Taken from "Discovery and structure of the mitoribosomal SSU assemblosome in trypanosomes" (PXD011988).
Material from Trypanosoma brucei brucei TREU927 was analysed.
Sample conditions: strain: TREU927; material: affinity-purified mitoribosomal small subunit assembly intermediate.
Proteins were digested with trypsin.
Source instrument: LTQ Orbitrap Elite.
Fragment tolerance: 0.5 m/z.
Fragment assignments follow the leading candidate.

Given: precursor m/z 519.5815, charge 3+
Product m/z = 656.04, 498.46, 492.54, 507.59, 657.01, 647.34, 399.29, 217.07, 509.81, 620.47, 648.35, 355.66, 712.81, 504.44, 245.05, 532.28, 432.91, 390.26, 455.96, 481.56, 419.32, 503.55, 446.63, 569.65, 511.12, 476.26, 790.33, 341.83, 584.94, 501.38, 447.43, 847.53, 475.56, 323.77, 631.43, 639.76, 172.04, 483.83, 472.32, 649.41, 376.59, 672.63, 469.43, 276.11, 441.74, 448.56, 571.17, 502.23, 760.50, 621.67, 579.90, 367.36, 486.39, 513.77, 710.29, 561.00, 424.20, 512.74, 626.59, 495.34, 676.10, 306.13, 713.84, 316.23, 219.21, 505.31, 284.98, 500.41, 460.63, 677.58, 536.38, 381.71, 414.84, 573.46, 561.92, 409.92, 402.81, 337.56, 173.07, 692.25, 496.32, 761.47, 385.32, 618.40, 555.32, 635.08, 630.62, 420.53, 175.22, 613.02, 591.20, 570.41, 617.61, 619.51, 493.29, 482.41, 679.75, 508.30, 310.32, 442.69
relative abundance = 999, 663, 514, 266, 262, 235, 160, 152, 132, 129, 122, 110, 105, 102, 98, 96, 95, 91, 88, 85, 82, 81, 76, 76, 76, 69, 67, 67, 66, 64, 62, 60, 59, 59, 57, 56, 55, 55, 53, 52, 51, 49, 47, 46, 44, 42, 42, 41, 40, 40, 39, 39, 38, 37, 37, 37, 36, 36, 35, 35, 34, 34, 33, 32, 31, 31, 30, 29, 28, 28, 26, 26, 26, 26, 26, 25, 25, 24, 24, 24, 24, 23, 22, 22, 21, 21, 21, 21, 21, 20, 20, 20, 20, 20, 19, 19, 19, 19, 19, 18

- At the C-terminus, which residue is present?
  That is arginine (R).

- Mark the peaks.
  175.22 y1, 306.13 y2, 355.66 b7++, 390.26 b8-H2O++, 399.29 b8++ or b4, 419.32 y3, 432.91 y11+++, 455.96 b9++, 492.54 y8++, 504.44 b10-H2O++, 532.28 y4, 647.34 y5, 710.29 b7, 760.50 y6, 761.47 y6 M+1, 847.53 y7

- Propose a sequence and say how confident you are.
  GGM[Oxidation]HSSHSLDLIMR
Assignment confidence: 99%

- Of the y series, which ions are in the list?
  y1, y2, y3, y4, y5, y6, y7, y8 and y11.